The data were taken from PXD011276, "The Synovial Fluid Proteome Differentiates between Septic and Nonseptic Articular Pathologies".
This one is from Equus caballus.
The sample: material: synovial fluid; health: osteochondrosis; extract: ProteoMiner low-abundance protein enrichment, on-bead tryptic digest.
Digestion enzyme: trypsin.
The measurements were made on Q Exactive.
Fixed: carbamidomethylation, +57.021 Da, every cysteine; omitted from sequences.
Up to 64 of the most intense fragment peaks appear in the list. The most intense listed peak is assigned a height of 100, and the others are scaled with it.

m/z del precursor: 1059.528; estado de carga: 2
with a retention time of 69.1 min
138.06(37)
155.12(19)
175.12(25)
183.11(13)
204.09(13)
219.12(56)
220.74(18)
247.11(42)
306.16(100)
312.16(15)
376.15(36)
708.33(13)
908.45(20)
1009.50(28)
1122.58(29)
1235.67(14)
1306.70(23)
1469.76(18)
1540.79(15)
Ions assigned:
175.12 y1 +R
306.16 y2 +M
708.33 y6
908.45 y8 +SL
1009.50 y9 +T
1122.58 y10 +L
1235.67 y11 +L
1306.70 y12 +A
1469.76 y13 +Y
1540.79 y14 +A
247.11 b2 +M(+15.99)V
376.15 b3 +E
183.11 b2-CH4SO
312.16 b3-CH4SO
219.12 a2
Ranking:
- M(+15.99)VETTAYALLTSLSLSDMR | 0.99
Explained intensity: 84%; From protein: Complement C5 (C5, A0A9L0RMF3); Location: 1247-1265; Observed mass: 2117.041 Da; Order not shown by the fragments: M1-V2, S12-L13, S14-D17